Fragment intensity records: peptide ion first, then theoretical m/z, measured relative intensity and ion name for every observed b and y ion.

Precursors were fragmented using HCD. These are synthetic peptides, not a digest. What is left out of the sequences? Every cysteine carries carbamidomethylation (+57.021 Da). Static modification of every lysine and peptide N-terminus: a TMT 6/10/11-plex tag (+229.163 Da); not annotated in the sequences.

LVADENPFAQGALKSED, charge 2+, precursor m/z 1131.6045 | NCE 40
343.25 : 100 <b(1)>
442.32 : 55 <b(2)>
513.36 : 22 <b(3)>
628.39 : 82 <b(4)>
707.38 : 24 <y(4)>
757.43 : 30 <b(5)>
820.46 : 16 <y(5)>
871.47 : 38 <b(6)>
891.50 : 7 <y(6)>
948.52 : 21 <y(7)>
957.05 : 2 <b(14)(2+)>
968.53 : 7 <b(7)>
1076.58 : 7 <y(8)>
1115.59 : 7 <b(8)>
1147.62 : 10 <y(9)>
1186.63 : 5 <b(9)>
1294.68 : 3 <y(10)>
1314.69 : 2 <b(10)>
1371.71 : 2 <b(11)>
1391.74 : 8 <y(11)>

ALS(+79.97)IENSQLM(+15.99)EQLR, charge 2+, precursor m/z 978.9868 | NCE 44
175.12 : 57 <y(1)>
288.20 : 10 <y(2)>
301.21 : 100 <b(1)>
414.29 : 38 <b(2)>
416.26 : 23 <y(3)>
545.30 : 12 <y(4)>
823.42 : 2 <b(5)>

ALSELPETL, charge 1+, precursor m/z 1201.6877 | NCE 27
301.21 : 5 <b(1)>
414.29 : 9 <b(2)>
459.24 : 7 <y(4)>
501.32 : 6 <b(3)>
572.33 : 2 <y(5)>
630.37 : 40 <b(4)>
743.45 : 100 <b(5)>
840.50 : 3 <b(6)>
969.55 : 11 <b(7)>
1070.59 : 11 <b(8)>

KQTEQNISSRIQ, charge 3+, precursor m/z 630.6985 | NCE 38
147.08 : 23 <y(1)>
260.16 : 12 <y(2)>
294.22 : 16 <b(1)(2+)>
358.25 : 19 <b(2)(2+)>
408.77 : 22 <b(3)(2+)>
416.26 : 3 <y(3)>
473.29 : 55 <b(4)(2+)>
503.29 : 9 <y(4)>
537.32 : 41 <b(5)(2+)>
587.43 : 7 <b(1)>
590.33 : 39 <y(5)>
594.34 : 100 <b(6)(2+)>
650.88 : 40 <b(7)(2+)>
694.40 : 22 <b(8)(2+)>
703.41 : 18 <y(6)>
737.92 : 14 <b(9)(2+)>
815.97 : 3 <b(10)(2+)>
817.45 : 22 <y(7)>
872.51 : 2 <b(11)(2+)>
945.51 : 20 <y(8)>
1073.64 : 2 <b(5)>
1074.55 : 10 <y(9)>
1175.60 : 9 <y(10)>
1187.68 : 3 <b(6)>
1303.66 : 6 <y(11)>

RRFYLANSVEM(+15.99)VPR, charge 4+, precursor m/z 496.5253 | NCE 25
136.59 : 1 <y(2)(2+)>
175.12 : 6 <y(1)>
259.64 : 4 <y(4)(2+)>
272.17 : 26 <y(2)>
324.16 : 7 <y(5)(2+)>
371.24 : 13 <y(3)>
373.70 : 2 <y(6)(2+)>
384.23 : 10 <b(7)(3+)>
413.24 : 44 <b(8)(3+)>
446.26 : 7 <b(9)(3+)>
489.28 : 21 <b(10)(3+)>
518.28 : 33 <y(4)>
518.82 : 5 <b(6)(2+)>
538.29 : 13 <b(11)(3+)>
575.84 : 23 <b(7)(2+)>
619.35 : 100 <b(8)(2+)>
647.32 : 73 <y(5)>
668.89 : 29 <b(9)(2+)>
733.41 : 15 <b(10)(2+)>
746.39 : 2 <y(6)>
806.93 : 6 <b(11)(2+)>
833.42 : 1 <y(7)>